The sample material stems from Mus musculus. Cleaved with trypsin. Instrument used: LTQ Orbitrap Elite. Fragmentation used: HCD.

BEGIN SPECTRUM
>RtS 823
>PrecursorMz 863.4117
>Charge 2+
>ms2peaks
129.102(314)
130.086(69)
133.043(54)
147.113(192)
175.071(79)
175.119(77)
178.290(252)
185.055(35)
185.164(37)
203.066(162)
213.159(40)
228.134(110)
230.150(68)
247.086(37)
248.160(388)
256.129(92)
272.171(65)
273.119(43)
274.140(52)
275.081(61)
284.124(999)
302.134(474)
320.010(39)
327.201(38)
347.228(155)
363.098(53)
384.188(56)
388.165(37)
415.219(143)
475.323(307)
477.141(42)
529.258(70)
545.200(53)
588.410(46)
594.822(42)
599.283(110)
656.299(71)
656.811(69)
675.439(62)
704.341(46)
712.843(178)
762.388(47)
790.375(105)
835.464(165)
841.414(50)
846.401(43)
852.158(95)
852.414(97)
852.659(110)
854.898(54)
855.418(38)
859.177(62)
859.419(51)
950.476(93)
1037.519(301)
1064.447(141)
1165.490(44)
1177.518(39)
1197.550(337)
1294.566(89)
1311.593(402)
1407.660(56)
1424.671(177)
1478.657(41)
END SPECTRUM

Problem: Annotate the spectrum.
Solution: y1 (147.11), y2 (248.16), y3 (347.23), y4 (475.32), y5 (588.41), y6 (675.44), y7 (835.46), y9 (1037.52), y10 (1197.55), y10++ (599.28), y11 (1311.59), y11++ (656.30), y12 (1424.67), y12++ (712.84), y13++ (762.39), b2 (203.07), b3 (302.13), b4 (415.22), b5 (529.26), b13 (1478.66), y1-H2O (129.10), y1-NH3 (130.09), y2-H2O (230.15), y11-NH3 (1294.57), y12-NH3 (1407.66), y12-NH3++ (704.34), b2-H2O (185.06), b3-H2O (284.12), a2 (175.07), a3 (274.14), p-NH3++ (854.90), internal VL-CO (185.16), internal VL (213.16), internal LN (228.13), internal NC(cam)-CO (247.09), internal NC(cam) (275.08), internal VLN (327.20), internal C(cam)SD (363.10), internal LNC(cam) (388.17), internal NC(cam)SD (477.14), immonium C(cam) (133.04)

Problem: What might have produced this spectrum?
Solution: DSVLNC(cam)SDC(cam)SIKVTK
P(correct): 99%